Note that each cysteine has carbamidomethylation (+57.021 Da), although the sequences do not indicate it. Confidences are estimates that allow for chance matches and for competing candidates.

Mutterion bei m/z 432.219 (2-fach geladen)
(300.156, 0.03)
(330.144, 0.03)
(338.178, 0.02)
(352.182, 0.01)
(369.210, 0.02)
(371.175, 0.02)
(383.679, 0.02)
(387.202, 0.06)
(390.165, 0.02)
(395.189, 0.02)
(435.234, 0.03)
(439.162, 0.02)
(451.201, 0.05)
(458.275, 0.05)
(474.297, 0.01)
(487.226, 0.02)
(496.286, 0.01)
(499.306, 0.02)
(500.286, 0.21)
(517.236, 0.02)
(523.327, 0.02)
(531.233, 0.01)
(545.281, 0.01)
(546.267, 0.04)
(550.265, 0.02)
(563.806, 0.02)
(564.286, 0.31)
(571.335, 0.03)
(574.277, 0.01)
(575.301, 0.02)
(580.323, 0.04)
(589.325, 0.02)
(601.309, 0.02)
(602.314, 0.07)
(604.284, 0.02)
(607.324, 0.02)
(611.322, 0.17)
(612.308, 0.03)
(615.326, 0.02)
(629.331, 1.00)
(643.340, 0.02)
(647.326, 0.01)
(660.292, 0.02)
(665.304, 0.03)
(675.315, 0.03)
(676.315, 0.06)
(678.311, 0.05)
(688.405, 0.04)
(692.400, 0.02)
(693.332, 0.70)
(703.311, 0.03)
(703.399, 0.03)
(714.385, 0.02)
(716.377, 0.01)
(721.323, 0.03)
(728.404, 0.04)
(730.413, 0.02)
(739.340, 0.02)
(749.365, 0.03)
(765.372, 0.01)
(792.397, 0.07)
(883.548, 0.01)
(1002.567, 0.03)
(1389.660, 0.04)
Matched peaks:
451.201  y3 +M[+15.9949]ER
564.286  y4 +L
693.332  y5 +E
792.397  y6 +V
300.156  b3 +AVE
387.202  y3-CH4SO
500.286  y4-CH4SO
546.267  y4-H2O
629.331  y5-CH4SO
675.315  y5-H2O
676.315  y5-NH3
728.404  y6-CH4SO
Peptide matches: {"AVELM[+15.9949]ER": 0.95}
Calculated monoisotopic mass: 862.4219 Da; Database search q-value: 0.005; Protein: Cytoskeleton-associated protein 5 (Ckap5, A2AGT5); Neutral mass: 862.423 Da; Order taken from the database: M5-R7

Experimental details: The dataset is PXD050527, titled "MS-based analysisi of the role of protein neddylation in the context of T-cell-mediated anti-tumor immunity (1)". The material is from Mus musculus. Sample details: extract: SDS-PAGE lane, in-gel tryptic digest. Proteolysis: trypsin. Analysis was carried out on timsTOF Pro.